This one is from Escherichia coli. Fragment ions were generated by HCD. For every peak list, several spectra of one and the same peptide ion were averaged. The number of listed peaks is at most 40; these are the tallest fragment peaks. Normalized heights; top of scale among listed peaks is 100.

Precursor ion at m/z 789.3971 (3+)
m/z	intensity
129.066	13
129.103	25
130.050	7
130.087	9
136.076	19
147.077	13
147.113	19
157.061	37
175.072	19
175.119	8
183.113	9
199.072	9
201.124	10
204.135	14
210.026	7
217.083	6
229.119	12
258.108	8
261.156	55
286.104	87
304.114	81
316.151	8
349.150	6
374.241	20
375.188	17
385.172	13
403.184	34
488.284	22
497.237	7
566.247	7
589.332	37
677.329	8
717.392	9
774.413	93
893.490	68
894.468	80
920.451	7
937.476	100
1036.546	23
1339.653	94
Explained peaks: y1 +K at 147.11, y2 +G at 204.14, y3 +G at 261.16, y4 +I at 374.24, y5 +N at 488.28, y6 +T at 589.33, y7 +Q at 717.39, y8 +G at 774.41, y9 +Y at 937.48, y10 +V at 1036.55, y13 +SSE at 1339.65, y1-H2O at 129.10, y1-NH3 at 130.09, y9-NH3 at 920.45, int(SS-CO) at 147.08, int(SS-H2O) at 157.06, int(SS) at 175.07, int(SE-H2O) at 199.07, int(EV-CO) at 201.12, int(SE) at 217.08, int(EV) at 229.12, int(SSE-H2O) at 286.10, int(SSE) at 304.11, int(SEV) at 316.15, int(YGQ) at 349.15, int(SSEV) at 403.18, Imm-Y at 136.08
Candidates, best first:
1. EM(+15.99)LPEVRRSSEVYGQTNIGGK (confidence 95%)
Modifications: oxidation on M2 | Explained intensity: 78% | Source protein: Glycerol kinase (glpK, P0A6F3) | Position in protein: 213-233 | Stretches of unproven order: E1-R8, S9-E11